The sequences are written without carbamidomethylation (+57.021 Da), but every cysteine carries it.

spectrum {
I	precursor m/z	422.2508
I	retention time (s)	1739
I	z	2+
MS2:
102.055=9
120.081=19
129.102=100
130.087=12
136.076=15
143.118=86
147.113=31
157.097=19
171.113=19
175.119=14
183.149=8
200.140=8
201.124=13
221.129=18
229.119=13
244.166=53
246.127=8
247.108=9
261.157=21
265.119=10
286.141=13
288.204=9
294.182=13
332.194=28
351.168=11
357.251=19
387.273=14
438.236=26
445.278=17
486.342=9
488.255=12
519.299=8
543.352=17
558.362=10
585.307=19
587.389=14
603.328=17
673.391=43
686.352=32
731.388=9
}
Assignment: GIDLIAGGK, 99%
Modified residues: none
Precursor neutral mass: 842.487 Da
Ions assigned:
129.102 y1-18
130.087 y1-17
143.118 a2
147.113 y1
171.113 b2
261.157 y3
286.141 b3
332.194 y4
445.278 y5
558.362 y6
673.391 y7

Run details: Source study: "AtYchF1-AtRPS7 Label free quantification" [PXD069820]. The sample under study is from Arabidopsis thaliana. Recorded for this sample: material: whole seedlings; time: 11 days old. The enzyme used for digestion was trypsin. Setup: Orbitrap Fusion Lumos, HCD.